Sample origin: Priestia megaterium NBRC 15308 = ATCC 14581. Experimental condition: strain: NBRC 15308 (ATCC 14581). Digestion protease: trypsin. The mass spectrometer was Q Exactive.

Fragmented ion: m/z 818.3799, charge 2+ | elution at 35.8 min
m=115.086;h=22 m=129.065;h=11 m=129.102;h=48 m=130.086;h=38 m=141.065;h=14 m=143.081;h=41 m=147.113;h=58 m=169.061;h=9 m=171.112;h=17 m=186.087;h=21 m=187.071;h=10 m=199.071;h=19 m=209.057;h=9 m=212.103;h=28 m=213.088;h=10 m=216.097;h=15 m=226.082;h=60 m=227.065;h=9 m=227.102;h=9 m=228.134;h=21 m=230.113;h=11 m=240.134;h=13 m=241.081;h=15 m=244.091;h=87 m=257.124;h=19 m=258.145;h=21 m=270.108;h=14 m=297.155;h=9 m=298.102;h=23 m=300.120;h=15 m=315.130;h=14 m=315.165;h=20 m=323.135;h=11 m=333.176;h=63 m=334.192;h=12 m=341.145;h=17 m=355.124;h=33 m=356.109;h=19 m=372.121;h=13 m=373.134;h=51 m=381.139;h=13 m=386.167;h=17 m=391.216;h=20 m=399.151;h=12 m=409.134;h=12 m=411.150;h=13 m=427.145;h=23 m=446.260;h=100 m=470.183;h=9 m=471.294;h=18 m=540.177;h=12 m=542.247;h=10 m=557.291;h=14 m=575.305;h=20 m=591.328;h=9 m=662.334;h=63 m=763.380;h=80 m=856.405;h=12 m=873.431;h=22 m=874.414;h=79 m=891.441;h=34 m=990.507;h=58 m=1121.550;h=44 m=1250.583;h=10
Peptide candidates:
1. AANEEMVQTSELGEK: 99%
Calculated monoisotopic mass: 1634.7458 Da | Backbone bonds with an ion: 12 of 14 | Measured neutral mass: 1634.745 Da
Peak identities: a2+ = 115.086, y1-H2O+ = 129.102, y1-NH3+ = 130.086, b2+ = 143.081, y1+ = 147.113, int. GE-H2O = 169.061, int. LG = 171.112, int. AN = 186.087, int. GE = 187.071, int. QT-H2O = 212.103, int. NE-CO = 216.097, int. NE-H2O = 226.082, int. VQ = 228.134, int. QT = 230.113, int. NE = 244.091, b3+ = 257.124, y2-H2O+ = 258.145, int. ANE = 315.130, y3-H2O+ = 315.165, y3+ = 333.176, int. NEE-H2O = 355.124, int. NEE = 373.134, b4+ = 386.167, y4+ = 446.260, y5-H2O+ = 557.291, y5+ = 575.305, y6+ = 662.334, y7+ = 763.380, y8-H2O+ = 873.431, y8-NH3+ = 874.414, y8+ = 891.441, y9+ = 990.507, y10+ = 1121.550, y11+ = 1250.583